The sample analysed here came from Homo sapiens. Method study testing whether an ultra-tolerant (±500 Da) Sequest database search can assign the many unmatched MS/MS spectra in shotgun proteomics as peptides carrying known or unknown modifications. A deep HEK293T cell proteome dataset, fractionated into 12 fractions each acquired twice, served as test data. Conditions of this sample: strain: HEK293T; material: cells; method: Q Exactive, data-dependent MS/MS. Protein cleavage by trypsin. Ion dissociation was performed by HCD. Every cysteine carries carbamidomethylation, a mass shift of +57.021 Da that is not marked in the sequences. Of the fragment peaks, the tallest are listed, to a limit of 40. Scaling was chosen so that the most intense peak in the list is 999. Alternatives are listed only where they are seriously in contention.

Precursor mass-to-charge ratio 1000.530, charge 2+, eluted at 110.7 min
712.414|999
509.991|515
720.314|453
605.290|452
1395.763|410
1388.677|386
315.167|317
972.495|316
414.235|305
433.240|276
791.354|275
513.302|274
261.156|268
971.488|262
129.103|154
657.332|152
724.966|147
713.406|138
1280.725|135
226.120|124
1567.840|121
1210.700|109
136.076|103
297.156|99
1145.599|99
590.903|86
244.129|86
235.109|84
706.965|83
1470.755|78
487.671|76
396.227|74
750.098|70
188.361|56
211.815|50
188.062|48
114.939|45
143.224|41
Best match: GVSAVVVGADRVVAN[Deamidated]GDTANK (prob. 0.99)
Modifications: deamidation on N15
Chemical formula: C83H142N26O31
Calculated mass: 1999.0334 Da
From protein: Methylthioribose-1-phosphate isomerase (MRI1, Q9BV20)
Order not fixed by the main ion series: G1-S3, G8-D10, R11-V13, G16-D17, T18-A19, N20-K21
Ions assigned: 261.156 [y2 +NK], 433.240 [y4 +TA], 605.290 [y6 +GD], 720.314 [y7 +N[Deamidated]], 791.354 [y8 +A], 1145.599 [y11 +RVV], 1388.677 [y14 +GAD], 244.129 [b3 +GVS], 315.167 [b4 +A], 414.235 [b5 +V], 513.302 [b6 +V], 1280.725 [b14], 1395.763 [b15 +N[Deamidated]], 971.488 [y10-H2O], 657.332 [y13-H2O^2+], 226.120 [b3-H2O], 297.156 [b4-H2O], 396.227 [b5-H2O], 129.103 [a2], 972.495 [y10-H2O isotope]